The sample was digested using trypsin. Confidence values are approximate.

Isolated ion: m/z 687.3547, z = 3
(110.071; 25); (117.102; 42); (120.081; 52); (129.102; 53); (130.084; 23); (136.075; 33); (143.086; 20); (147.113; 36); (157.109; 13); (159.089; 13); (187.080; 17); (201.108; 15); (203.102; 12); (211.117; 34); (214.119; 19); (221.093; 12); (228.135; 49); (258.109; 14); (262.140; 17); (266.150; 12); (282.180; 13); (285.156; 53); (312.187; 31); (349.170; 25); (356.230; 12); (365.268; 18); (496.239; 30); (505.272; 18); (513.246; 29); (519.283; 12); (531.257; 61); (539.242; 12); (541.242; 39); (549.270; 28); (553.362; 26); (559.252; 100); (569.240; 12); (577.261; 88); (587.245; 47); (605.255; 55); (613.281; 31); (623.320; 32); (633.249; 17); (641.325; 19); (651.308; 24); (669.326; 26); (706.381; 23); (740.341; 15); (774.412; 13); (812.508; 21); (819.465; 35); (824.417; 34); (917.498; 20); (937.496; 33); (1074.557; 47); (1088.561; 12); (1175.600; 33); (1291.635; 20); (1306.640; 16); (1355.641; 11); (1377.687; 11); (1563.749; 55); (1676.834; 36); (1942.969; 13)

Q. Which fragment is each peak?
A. [(147.113, "y1"), (262.140, "y2"), (349.170, "y3"), (496.239, "y4"), (824.417, "y7"), (937.496, "y8"), (1074.557, "y9"), (1175.600, "y10"), (1306.640, "y11"), (1377.687, "y12"), (1563.749, "y14"), (1676.834, "y15"), (228.135, "b2"), (285.156, "b3"), (129.102, "y1-18"), (130.084, "y1-17"), (1942.969, "y18-18"), (258.109, "int. GEA"), (110.071, "Imm-H"), (120.081, "Imm-F")]

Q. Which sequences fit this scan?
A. VQGVIGEAMTHINTLFSDK
Estimated confidence: secure, 99%